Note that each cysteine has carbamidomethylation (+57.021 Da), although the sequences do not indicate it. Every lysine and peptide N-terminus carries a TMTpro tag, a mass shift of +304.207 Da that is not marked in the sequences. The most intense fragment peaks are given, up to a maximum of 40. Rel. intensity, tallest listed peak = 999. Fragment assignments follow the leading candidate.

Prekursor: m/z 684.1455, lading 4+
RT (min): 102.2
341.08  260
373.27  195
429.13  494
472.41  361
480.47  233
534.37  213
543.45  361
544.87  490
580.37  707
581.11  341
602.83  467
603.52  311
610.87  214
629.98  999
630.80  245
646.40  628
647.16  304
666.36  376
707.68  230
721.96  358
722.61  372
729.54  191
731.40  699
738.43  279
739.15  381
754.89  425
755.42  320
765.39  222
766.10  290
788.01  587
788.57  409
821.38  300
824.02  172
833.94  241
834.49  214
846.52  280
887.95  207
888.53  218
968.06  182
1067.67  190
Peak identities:
373.27	y3
472.41	y4
543.45	y5
729.54	y7
1067.67	y11
534.37	y11 2+
602.83	y12 2+
646.40	y13 2+
738.43	y15 2+
788.01	y16 2+
887.95	y18 2+
846.52	b5
480.47	b6 2+
765.39	b12 2+
833.94	b13 2+
Leading candidate: IELGEIEAVLASHPAVADAAVVVR, strong, 90%
Modified residues: only the fixed ones | Precursor error: +4.8 ppm | Explained intensity: 33% | Cleavages seen: 11 of 23 | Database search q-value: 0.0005 | Protein: Siderophore biosynthesis non-ribosomal peptide synthetase modules (KY5_3423, A0A291Q9R1) | Location: 1971-1994 | Organism: Streptomyces formicae | Measured neutral mass: 2732.553 Da | Stretches of unproven order: I1-E5, E7-A8, L10-A11, P14-A17, D18-A19, V22-R24

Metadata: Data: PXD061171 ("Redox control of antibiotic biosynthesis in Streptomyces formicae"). The sample comes from Streptomyces formicae. Sample details: material: whole-cell biomass; medium: SFM agar; time: 5 days growth. Proteolysis: trypsin. Instrument and fragmentation method: Orbitrap Eclipse, CID. Fragments were measured at unit resolution, so match them within 0.5 m/z.